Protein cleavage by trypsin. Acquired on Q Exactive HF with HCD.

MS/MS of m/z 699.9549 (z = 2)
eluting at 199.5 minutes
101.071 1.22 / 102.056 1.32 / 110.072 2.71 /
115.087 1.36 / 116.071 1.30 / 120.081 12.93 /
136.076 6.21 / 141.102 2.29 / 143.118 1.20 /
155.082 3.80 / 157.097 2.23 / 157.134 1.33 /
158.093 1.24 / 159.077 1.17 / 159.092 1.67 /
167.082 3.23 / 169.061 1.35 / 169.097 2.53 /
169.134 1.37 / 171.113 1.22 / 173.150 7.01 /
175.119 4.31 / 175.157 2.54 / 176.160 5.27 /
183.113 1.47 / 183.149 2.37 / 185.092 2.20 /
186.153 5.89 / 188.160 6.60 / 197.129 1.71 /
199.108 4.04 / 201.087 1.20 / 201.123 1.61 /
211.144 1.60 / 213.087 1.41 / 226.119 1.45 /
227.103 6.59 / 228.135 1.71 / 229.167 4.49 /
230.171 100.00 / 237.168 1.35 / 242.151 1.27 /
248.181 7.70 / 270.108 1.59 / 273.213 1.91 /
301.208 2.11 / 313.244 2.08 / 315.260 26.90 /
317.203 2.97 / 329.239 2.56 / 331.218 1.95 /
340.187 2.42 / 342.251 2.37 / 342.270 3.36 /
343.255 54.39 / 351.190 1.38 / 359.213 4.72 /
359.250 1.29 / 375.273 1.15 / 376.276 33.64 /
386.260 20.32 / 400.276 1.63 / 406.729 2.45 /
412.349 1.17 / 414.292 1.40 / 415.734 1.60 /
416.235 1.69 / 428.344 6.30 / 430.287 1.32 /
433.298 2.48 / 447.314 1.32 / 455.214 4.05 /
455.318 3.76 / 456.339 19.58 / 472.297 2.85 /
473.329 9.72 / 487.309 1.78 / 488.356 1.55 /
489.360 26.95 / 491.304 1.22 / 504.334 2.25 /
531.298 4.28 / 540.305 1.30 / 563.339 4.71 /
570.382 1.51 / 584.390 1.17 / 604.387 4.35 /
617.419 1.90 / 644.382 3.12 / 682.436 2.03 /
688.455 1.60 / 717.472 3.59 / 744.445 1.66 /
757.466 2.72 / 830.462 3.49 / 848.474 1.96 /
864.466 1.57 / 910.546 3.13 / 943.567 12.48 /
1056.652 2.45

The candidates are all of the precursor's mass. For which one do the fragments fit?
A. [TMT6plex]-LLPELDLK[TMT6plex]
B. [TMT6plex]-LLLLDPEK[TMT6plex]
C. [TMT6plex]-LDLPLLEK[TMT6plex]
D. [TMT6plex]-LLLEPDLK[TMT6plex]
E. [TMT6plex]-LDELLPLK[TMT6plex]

Option A.

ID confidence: 99%
Explained peaks: 376.276 y1, 489.360 y2, 604.387 y3, 717.472 y4, 943.567 y6, 1056.652 y7, 343.255 b1, 456.339 b2, 682.436 b4, 910.546 b6, 359.250 y1-NH3, 315.260 a1, 428.344 a2, 340.187 int(LPE), 455.214 int(PELD), 102.056 E immonium, 230.171 cleaved tag